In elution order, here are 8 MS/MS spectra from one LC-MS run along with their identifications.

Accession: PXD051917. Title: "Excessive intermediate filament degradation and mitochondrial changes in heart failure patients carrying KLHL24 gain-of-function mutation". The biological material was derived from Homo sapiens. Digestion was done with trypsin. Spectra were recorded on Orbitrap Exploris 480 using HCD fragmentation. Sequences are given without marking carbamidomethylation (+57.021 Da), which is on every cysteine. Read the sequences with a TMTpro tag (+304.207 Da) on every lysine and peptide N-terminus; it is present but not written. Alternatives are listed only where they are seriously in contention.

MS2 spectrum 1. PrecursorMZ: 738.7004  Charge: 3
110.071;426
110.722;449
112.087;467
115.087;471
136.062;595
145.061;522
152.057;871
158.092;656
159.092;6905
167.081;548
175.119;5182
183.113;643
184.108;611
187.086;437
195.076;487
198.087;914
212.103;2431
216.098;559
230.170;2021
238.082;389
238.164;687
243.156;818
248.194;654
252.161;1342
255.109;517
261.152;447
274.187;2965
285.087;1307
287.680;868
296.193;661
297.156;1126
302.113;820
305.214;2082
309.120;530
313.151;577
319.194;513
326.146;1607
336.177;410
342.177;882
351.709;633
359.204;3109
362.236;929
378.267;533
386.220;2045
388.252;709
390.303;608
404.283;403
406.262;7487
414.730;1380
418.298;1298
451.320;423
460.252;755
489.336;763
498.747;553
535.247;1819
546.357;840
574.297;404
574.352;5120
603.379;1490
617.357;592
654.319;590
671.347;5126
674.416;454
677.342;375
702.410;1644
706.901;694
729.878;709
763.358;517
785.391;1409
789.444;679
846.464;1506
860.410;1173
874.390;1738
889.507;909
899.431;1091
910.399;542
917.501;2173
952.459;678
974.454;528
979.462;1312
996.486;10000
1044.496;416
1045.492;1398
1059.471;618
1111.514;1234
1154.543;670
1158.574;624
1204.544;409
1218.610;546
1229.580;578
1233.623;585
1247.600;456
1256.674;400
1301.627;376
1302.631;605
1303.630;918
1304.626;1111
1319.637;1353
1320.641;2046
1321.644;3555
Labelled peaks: 996.486 = y9; 406.262 = b1; 159.092 = Imm-W; 175.119 = y1; 671.347 = y6; 574.352 = b3; 359.204 = y3; 212.103 = int(PN); 917.501 = b7; 305.214 = whole tag; 702.410 = b4; 326.146 = int(PNN); 846.464 = b6; 785.391 = y7; 979.462 = y9-NH3; 1111.514 = y10; 297.156 = int(PAQ); 899.431 = y8; 198.087 = int(QS-H2O); 889.507 = a7; 342.177 = y3-NH3; 546.357 = a3; 302.113 = int(WD); 460.252 = y4; 789.444 = b5; 158.092 = y1-NH3; 184.108 = int(PN-CO); 654.319 = y6-NH3; 313.151 = int(PNT); 216.098 = int(QS); 498.747 = y9++; 1218.610 = b9; 378.267 = a1; 145.061 = int(SG); 112.087 = Imm-R-NH3; 674.416 = a4; 336.177 = y6++; 574.297 = y5
Best hit: TPAQSGAWDPNNPNTPSR [0.99]

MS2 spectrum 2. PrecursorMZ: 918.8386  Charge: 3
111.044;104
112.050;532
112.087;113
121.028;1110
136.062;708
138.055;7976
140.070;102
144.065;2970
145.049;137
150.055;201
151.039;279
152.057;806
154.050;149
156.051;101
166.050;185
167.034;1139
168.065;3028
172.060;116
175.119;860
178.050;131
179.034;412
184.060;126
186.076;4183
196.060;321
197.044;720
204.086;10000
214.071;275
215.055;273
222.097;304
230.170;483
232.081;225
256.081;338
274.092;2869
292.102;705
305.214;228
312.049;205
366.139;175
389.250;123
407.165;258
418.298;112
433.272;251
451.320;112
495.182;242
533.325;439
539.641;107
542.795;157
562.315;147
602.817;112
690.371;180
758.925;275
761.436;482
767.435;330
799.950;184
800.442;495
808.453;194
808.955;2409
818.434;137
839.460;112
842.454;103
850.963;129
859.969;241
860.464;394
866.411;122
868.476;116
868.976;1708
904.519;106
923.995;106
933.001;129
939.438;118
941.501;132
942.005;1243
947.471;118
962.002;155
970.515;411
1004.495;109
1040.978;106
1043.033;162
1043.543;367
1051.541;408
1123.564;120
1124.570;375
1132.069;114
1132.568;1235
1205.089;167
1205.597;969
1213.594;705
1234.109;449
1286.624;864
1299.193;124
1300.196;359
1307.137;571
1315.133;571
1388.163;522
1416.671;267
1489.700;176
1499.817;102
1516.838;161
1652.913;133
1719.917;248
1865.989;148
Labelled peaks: 433.272 = b1; 305.214 = whole tag; 690.371 = b3; 562.315 = b2; 818.434 = b4; 947.471 = b5; 112.087 = Imm-R-NH3; 451.320 = y1; 1004.495 = b6; 904.519 = y15++
Best hit: QEQQEGPVGPAPSRPALQEK [0.90]

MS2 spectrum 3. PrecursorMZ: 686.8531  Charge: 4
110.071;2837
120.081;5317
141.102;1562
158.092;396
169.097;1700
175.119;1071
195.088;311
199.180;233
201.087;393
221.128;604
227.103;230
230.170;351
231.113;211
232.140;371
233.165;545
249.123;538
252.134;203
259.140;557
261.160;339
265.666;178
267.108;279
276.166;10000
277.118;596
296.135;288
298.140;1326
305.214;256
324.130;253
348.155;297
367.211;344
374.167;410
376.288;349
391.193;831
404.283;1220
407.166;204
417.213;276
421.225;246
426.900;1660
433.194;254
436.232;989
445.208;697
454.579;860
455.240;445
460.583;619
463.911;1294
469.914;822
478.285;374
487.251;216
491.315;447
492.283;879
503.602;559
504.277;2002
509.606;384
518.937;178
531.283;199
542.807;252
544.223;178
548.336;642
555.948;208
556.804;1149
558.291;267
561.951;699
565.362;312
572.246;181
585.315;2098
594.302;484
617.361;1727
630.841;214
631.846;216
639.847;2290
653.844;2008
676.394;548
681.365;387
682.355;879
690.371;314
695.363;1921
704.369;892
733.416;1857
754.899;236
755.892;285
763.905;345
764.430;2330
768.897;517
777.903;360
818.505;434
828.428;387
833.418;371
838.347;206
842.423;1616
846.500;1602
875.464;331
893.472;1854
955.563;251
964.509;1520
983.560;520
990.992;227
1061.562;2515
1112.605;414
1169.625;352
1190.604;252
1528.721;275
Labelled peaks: 276.166 = y2; 120.081 = Imm-F; 110.071 = Imm-H; 1061.562 = y9; 764.430 = y6; 585.315 = b9++; 653.844 = b10++; 504.277 = y4; 695.363 = b11-H2O++; 733.416 = b5; 893.472 = y7; 617.361 = y5; 169.097 = int(PA); 842.423 = b13++; 846.500 = b6; 141.102 = int(PA-CO); 964.509 = y8; 298.140 = int(EPA); 404.283 = b1; 556.804 = b8++; 175.119 = y1; 436.232 = b10+++; 704.369 = b11++; 492.283 = b7++; 682.355 = precursor-H2O++++; 391.193 = y3; 469.914 = b11+++; 561.951 = b13+++; 445.208 = int(FEPA); 548.336 = b3; 221.128 = int(TF-CO); 277.118 = int(FE); 259.140 = y2-NH3; 676.394 = b4; 233.165 = int(FI-CO); 249.123 = int(TF); 983.560 = b7; 768.897 = b12-H2O++; 594.302 = b14+++; 491.315 = b2; 818.505 = a6; 1112.605 = b8; 374.167 = y3-NH3; 158.092 = y1-NH3; 201.087 = int(AE); 833.418 = b13-H2O++; 777.903 = b12++; 1169.625 = b9; 376.288 = a1; 261.160 = int(FI); 875.464 = y7-H2O; 195.088 = int(GH); 348.155 = int(AEF); 296.135 = int(GHT); 267.108 = int(HE); 558.291 = int(PAEFI); 305.214 = whole tag; 324.130 = int(HEG); 1190.604 = y10; 955.563 = a7; 227.103 = int(EP); 990.992 = b16++; 487.251 = y4-NH3; 231.113 = int(TF-H2O); 531.283 = y9++; 518.937 = b12+++
Best hit: VSGQGLHEGHTFEPAEFIIDTR [0.99]

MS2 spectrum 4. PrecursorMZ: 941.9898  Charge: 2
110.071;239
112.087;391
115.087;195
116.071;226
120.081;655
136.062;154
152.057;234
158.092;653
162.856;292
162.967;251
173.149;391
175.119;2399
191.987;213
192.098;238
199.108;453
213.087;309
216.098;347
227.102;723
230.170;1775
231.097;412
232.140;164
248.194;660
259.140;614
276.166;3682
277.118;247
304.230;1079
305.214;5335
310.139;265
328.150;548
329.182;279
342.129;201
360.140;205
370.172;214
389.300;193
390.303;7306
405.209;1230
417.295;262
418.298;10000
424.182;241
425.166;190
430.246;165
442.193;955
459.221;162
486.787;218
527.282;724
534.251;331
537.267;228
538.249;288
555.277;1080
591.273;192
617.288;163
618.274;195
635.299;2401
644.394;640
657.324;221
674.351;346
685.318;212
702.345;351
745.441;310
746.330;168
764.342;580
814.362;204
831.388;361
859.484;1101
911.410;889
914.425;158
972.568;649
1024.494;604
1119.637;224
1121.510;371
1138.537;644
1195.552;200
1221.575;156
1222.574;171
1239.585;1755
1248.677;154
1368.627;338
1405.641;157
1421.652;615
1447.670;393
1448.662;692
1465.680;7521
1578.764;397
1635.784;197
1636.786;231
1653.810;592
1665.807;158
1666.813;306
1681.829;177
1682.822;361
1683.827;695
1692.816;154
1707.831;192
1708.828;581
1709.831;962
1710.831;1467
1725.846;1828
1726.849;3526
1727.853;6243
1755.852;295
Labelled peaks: 418.298 = b1; 1465.680 = y12; 390.303 = a1; 305.214 = whole tag; 276.166 = y2; 635.299 = y5; 175.119 = y1; 1239.585 = y10; 405.209 = y3; 859.484 = b5; 555.277 = int(PETNL); 442.193 = int(PETN); 911.410 = y7; 227.102 = int(PE); 1448.662 = y12-NH3; 120.081 = Imm-F; 158.092 = y1-NH3; 972.568 = b6; 1138.537 = y9; 644.394 = b3; 259.140 = y2-NH3; 1024.494 = y8; 764.342 = y6; 328.150 = int(PET); 199.108 = int(PE-CO); 231.097 = int(ET); 1447.670 = y12-H2O; 112.087 = Imm-R-NH3; 1121.510 = y9-NH3; 702.345 = int(PETNLF); 216.098 = int(TN); 1368.627 = y11; 534.251 = y4; 745.441 = b4; 213.087 = int(ET-H2O); 329.182 = int(TNL); 310.139 = int(PET-H2O); 277.118 = int(FE); 1119.637 = b7; 360.140 = int(ETE); 342.129 = int(ETE-H2O); 618.274 = y5-NH3; 1222.574 = y10-H2O 13C; 746.330 = y6-H2O; 617.288 = y5-H2O; 1221.575 = y10-H2O; 1248.677 = b8
Best hit: LPETNLFETEETR [0.99]

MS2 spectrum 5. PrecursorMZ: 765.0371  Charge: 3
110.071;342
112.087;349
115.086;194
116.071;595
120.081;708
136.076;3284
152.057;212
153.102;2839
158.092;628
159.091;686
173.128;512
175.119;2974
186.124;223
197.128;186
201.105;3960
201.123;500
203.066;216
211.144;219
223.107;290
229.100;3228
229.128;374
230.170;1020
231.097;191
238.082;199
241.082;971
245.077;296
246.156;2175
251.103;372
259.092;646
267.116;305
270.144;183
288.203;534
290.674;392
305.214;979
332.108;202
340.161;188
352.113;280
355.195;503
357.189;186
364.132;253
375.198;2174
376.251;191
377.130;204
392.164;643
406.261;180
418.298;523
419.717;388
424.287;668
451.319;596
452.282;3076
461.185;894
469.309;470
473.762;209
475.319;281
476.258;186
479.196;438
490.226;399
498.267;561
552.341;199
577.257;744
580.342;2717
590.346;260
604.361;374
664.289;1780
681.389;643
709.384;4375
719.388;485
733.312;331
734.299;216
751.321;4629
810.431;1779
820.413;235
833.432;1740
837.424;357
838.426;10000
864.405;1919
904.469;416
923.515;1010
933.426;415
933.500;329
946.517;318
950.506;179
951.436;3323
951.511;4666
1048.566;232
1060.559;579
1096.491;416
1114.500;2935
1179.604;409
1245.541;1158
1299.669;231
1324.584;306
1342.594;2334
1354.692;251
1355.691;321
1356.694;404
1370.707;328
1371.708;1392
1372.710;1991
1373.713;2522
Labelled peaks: 838.426 = b4; 951.511 = b5; 751.321 = y7; 709.384 = b3; 201.105 = int(PM-CO); 951.436 = y9; 136.076 = Imm-Y; 229.100 = int(PM); 452.282 = b1; 175.119 = y1; 1114.500 = y10; 580.342 = b2; 1342.594 = y12; 246.156 = y2; 375.198 = y3; 864.405 = y8; 664.289 = y6; 810.431 = a4; 1245.541 = y11; 923.515 = a5; 305.214 = whole tag; 241.082 = int(EE-H2O); 577.257 = y5; 120.081 = Imm-F; 424.287 = a1; 259.092 = int(EE); 392.164 = int(PMY); 681.389 = a3; 158.092 = y1-NH3; 173.128 = int(SL-CO); 201.123 = int(SL); 479.196 = int(PMYS); 1096.491 = y10-H2O; 933.426 = y9-H2O; 1179.604 = b7; 490.226 = y4; 229.128 = y2-NH3; 251.103 = int(YS); 112.087 = Imm-R-NH3; 733.312 = y7-H2O; 933.500 = b5-H2O; 1324.584 = y12-H2O; 245.077 = int(DE); 223.107 = int(YS-CO); 820.413 = b4-H2O; 1048.566 = b6; 211.144 = int(LP); 734.299 = y7-NH3; 203.066 = int(SD); 377.130 = int(SSSD); 332.108 = int(SDE); 552.341 = a2; 231.097 = int(EE-CO); 357.189 = y3-H2O
Best hit: FQEELPMYSLSSSDEAR [0.99]

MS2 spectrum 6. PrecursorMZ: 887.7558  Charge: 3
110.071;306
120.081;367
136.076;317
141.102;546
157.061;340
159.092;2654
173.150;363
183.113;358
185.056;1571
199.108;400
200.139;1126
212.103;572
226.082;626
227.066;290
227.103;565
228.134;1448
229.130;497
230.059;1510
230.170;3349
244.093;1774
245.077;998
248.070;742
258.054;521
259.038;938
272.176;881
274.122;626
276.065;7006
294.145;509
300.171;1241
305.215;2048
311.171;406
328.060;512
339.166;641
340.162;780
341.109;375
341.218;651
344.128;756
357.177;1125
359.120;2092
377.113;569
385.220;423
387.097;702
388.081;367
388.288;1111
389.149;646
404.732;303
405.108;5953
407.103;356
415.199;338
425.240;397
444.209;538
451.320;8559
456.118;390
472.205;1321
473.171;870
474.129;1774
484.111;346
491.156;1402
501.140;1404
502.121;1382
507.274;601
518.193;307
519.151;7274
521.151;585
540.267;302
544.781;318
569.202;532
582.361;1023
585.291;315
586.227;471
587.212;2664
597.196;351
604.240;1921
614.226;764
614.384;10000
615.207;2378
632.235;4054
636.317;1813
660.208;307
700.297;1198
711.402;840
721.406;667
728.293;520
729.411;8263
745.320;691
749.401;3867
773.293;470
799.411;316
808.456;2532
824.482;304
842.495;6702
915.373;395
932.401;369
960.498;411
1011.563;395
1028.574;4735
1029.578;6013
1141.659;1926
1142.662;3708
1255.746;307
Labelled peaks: 451.320 = y1; 749.401 = b4; 159.092 = Imm-W; 808.456 = y4; 305.215 = whole tag; 636.317 = b3; 582.361 = y2; 711.402 = y3; 721.406 = a4; 507.274 = b2; 960.498 = b6; 404.732 = y4++
Best hit: SDELPNQMSMDDWPEMK [0.90]

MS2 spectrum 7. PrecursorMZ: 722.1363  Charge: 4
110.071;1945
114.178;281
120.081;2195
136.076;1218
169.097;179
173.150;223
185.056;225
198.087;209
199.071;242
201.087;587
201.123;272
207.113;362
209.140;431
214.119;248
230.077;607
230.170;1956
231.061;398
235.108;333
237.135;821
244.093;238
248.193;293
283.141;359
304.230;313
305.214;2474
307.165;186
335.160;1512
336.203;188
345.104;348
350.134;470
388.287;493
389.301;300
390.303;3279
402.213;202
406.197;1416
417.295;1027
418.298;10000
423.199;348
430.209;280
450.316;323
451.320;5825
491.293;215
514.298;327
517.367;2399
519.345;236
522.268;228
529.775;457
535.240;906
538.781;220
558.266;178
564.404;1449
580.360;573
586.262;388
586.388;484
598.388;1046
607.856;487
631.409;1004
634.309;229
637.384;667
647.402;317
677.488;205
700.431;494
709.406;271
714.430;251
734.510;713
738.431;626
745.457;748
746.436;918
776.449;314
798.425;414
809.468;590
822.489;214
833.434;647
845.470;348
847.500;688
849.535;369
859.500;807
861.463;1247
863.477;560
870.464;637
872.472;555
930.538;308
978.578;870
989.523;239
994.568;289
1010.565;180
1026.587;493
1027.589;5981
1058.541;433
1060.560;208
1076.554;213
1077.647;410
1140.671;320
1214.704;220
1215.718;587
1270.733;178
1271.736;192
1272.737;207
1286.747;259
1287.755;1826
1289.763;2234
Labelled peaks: 418.298 = b1; 451.320 = y1; 390.303 = a1; 305.214 = whole tag; 517.367 = b2; 120.081 = Imm-F; 110.071 = Imm-H; 564.404 = y2; 861.463 = b5; 136.076 = Imm-Y; 631.409 = b3; 746.436 = b4; 978.578 = y6; 237.135 = int(VH); 734.510 = y4; 230.077 = int(ND); 607.856 = y8++; 350.134 = int(YAD); 1058.541 = b7-H2O; 209.140 = int(VH-CO); 1077.647 = y7; 231.061 = int(DD); 849.535 = y5; 207.113 = int(SF-CO); 345.104 = int(NDD); 423.199 = int(ADVH); 235.108 = int(SF); 214.119 = int(VN); 989.523 = b6; 244.093 = int(DQ); 1214.704 = y8; 1076.554 = b7; 677.488 = y3; 336.203 = int(VHV)
Best hit: IVNDDQSFYADVHVEDGLIK [0.99]
Likely also present: LPANFFK (2+, m/z 722.94): 586.388 = b3; 598.388 = y2; 700.431 = b4; 745.457 = y3; 847.500 = b5; 859.500 = y4; 930.538 = y5; 994.568 = b6; 1027.589 = y6

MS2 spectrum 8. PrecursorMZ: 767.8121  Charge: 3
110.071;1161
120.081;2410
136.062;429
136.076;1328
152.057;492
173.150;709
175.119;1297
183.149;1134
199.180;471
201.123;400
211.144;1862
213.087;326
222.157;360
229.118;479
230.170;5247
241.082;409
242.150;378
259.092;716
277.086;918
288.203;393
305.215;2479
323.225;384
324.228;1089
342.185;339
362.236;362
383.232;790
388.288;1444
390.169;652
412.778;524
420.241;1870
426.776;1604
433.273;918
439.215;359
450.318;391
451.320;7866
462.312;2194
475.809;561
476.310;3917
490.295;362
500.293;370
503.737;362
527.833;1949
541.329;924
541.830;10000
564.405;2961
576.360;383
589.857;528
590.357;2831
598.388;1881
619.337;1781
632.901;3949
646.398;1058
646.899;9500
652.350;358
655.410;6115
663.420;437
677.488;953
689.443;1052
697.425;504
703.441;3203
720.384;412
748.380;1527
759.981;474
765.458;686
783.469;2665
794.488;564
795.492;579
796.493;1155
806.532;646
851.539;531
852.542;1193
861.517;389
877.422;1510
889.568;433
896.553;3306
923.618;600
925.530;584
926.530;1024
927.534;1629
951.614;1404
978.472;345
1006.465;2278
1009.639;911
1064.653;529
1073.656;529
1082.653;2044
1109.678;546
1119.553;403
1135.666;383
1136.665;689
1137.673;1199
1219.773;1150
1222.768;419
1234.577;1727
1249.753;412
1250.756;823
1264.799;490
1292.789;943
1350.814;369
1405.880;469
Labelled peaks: 541.830 = b4++; 646.899 = b6++; 451.320 = y1; 655.410 = y3; 476.310 = b3++; 896.553 = y5; 703.441 = b7++; 590.357 = b5++; 783.469 = y4; 305.215 = whole tag; 120.081 = Imm-F; 1082.653 = b4; 598.388 = y2; 420.241 = b1; 211.144 = int(PL); 426.776 = b2++; 951.614 = b3; 852.542 = b2; 1219.773 = y8; 183.149 = int(PL-CO); 324.228 = int(PLI); 1292.789 = b6; 1009.639 = y6; 765.458 = y4-H2O; 923.618 = a3; 1264.799 = a6; 759.981 = b8++; 1405.880 = b7; 663.420 = int(KVM); 242.150 = int(IQ); 1350.814 = y9; 342.185 = int(MPL)
Best hit: DKVMPLIIQGFK [0.99]